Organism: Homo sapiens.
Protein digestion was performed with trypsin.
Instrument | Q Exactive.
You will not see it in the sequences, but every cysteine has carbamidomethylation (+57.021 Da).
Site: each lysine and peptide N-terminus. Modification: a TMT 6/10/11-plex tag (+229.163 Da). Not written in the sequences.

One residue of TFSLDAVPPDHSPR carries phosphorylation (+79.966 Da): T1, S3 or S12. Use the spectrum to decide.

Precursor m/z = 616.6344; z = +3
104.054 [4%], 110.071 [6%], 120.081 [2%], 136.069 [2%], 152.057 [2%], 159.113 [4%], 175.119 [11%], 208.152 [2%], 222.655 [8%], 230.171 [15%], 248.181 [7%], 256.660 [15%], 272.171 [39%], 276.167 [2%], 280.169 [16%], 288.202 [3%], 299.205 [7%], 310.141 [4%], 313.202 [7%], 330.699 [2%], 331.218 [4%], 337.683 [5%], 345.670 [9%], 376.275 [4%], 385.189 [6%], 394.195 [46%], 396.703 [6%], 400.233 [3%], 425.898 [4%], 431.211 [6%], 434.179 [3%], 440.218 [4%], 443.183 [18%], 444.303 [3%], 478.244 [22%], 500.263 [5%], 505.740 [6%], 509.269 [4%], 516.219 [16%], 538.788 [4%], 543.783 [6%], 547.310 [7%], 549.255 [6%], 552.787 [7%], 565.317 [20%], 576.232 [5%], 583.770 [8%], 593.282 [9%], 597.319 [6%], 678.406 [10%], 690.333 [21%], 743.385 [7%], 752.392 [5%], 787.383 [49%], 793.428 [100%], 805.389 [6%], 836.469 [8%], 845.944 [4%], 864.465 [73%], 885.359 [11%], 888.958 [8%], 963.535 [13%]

The modification sits at S12, so the peptide is TFSLDAVPPDHS(ph)PR. b3 at 565.317, b5 at 793.428 and b6 at 864.465: consistent with S12, not with S3. What is seen for b3 at 565.317, b5 at 793.428 and b6 at 864.465 fits S12 and does not fit T1.

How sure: 99%
Labelled peaks:
y1 175.12
y2 272.17
y4 576.23
y7 885.36
y7^2 443.18
b1 331.22
b3 565.32
b4 678.41
b5 793.43
b6 864.47
b7 963.54
y5-H3PO4 593.28
y6-H3PO4 690.33
y6-H3PO4^2 345.67
y7-H3PO4 787.38
y7-H3PO4^2 394.20
y7-H2O^2 434.18
b3-H2O 547.31
a6 836.47
internal PPD 310.14
H immonium 110.07
F immonium 120.08
cleaved tag 230.17